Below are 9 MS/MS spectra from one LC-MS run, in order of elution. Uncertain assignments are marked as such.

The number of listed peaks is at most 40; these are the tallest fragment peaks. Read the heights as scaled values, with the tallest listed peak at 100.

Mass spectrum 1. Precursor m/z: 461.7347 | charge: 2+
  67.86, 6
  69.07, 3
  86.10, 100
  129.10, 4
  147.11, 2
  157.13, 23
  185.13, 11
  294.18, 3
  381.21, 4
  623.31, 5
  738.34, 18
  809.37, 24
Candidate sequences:
1) IADNQSFK: 0.99
Chemical formula: C40H63N11O14
Marked peaks:
147.11 y1
294.18 y2
381.21 y3
623.31 y5
738.34 y6
809.37 y7
185.13 b2
129.10 y1-H2O
157.13 a2
86.10 imm(L/I)

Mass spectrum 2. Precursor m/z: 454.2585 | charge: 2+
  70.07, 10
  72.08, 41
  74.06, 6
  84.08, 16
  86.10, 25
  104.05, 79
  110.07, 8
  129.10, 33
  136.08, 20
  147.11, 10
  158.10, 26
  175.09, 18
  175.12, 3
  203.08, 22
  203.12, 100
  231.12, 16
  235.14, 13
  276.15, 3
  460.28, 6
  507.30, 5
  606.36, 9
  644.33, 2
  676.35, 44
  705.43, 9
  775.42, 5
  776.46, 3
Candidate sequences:
1) MAVVTMKK: 0.99
Chemical formula: C39H74N10O10S2
Marked peaks:
147.11 y1
507.30 y4
606.36 y5
705.43 y6
776.46 y7
203.08 b2
129.10 y1-H2O
175.09 a2
72.08 imm(V)
74.06 imm(T)
84.08 imm(K-NH3)
104.05 imm(M)

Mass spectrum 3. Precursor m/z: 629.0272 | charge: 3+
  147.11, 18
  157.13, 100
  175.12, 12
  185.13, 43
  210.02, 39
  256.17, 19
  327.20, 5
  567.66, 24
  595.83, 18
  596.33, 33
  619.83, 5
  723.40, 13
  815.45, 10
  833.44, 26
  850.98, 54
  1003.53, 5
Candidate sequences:
1) AIAAIKDKAGLSSEELIR: 0.90
Chemical formula: C82H145N23O27
Marked peaks:
175.12 y1
833.44 y7
1003.53 y9
723.40 y13²⁺
815.45 y15²⁺
850.98 y16²⁺
567.66 y16³⁺
185.13 b2
256.17 b3
327.20 b4
157.13 a2

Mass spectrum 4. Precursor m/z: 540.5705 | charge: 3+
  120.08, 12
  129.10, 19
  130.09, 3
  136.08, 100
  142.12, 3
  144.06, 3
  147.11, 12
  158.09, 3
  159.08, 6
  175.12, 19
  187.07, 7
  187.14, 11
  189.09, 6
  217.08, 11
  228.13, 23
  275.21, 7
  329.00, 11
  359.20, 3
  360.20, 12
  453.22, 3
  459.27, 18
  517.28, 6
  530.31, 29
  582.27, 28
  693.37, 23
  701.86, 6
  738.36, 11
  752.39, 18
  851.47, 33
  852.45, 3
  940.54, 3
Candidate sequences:
1) DTTTTTC[Carbamidomethyl]TGVEMFR: 0.80
2) ETSTTTC[Carbamidomethyl]TGVEMFR: 0.05
Marked peaks, assuming the first:
175.12 y1
453.22 y3
582.27 y4
738.36 y6
217.08 b2
158.09 y1-NH3
189.09 a2
120.08 imm(F)

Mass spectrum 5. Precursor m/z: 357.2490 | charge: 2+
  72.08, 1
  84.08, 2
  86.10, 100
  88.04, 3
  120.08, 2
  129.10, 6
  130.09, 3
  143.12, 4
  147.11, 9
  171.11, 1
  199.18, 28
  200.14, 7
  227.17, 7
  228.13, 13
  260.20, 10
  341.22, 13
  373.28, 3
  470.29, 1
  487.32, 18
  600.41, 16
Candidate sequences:
1) AVGLLLK: 0.50
2) AVLGLLK: 0.20
3) LGLAVLK: 0.15
4) VGAILLK: 0.05
Marked peaks, assuming the first:
147.11 y1
260.20 y2
373.28 y3
171.11 b2
228.13 b3
341.22 b4
129.10 y1-H2O
130.09 y1-NH3
143.12 a2
200.14 a3
199.18 int. LL-CO
227.17 int. LL
72.08 imm(V)
84.08 imm(K-NH3)
86.10 imm(L/I)

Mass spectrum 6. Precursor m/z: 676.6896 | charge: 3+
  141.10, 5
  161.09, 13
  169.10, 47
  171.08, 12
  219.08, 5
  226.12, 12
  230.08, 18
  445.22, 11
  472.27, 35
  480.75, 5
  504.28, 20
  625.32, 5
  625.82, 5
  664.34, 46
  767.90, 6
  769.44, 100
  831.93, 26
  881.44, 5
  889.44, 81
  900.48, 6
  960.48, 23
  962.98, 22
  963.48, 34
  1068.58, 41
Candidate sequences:
1) QVHVEAPQAPAMPSLPEVK: 0.90
Chemical formula: C90H146N24O27S
Marked peaks:
472.27 y4
769.44 y7
900.48 y8
1068.58 y10
664.34 b6
889.44 b8
960.48 b9
480.75 b9²⁺
625.82 y12-NH3²⁺
141.10 int. AP-CO
169.10 int. AP
226.12 int. PQ

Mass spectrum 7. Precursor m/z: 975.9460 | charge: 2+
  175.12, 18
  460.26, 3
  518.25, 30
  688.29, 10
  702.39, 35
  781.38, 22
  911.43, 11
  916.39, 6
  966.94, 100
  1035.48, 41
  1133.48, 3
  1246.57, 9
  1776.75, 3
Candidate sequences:
1) EMEAQVLDSMDLERER: 0.90
Chemical formula: C78H131N23O31S2
Marked peaks:
175.12 y1
460.26 y3
702.39 y5
1035.48 y8
518.25 y8²⁺
781.38 y13²⁺
911.43 y15²⁺
688.29 b6
916.39 b8
1776.75 b15
1133.48 y9-NH3
1246.57 y10-NH3
966.94 precursor-H2O²⁺

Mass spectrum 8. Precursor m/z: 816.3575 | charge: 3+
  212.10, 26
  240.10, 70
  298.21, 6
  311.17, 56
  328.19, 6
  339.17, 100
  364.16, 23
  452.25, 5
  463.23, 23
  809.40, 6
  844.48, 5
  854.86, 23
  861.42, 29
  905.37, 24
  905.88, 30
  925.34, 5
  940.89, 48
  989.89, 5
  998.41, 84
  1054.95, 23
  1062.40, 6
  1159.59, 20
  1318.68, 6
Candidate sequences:
1) [Gln->pyro-Glu]-QQVLDATLEQFEHC[Carbamidomethyl]DNMTER: 0.90
Chemical formula: C101H155N29O38S2
Marked peaks:
925.34 y7
1062.40 y8
854.86 y13²⁺
905.37 y14²⁺
940.89 y15²⁺
998.41 y16²⁺
1054.95 y17²⁺
240.10 b2
339.17 b3
452.25 b4
989.89 y16-NH3²⁺
212.10 a2
311.17 a3
328.19 int. VLD

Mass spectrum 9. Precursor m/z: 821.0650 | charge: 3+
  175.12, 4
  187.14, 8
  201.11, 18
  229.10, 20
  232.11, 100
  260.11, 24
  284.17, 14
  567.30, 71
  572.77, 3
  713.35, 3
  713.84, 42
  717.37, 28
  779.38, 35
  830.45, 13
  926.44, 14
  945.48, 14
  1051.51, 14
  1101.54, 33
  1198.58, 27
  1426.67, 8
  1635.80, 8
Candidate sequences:
1) C[Carbamidomethyl]VADNSLDRLMLFFPDPWHK: 0.90
Chemical formula: C112H165N29O30S2
Marked peaks:
284.17 y2
567.30 y4
779.38 y6
926.44 y7
1101.54 y18²⁺
260.11 b2
572.77 b10²⁺
232.11 a2

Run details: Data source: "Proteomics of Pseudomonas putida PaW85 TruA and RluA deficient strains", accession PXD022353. In terms of species, the sample is from Pseudomonas putida KT2440. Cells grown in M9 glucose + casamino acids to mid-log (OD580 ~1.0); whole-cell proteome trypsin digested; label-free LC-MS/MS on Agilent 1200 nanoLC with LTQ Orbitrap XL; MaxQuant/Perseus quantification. Conditions of this sample: strain: PaW85 (KT2440 isogenic); material: whole cells; genotype: rluA deletion; medium: M9 glucose + casamino acids; time: mid-log phase. Proteolytic enzyme: trypsin. Source instrument: LTQ Orbitrap XL.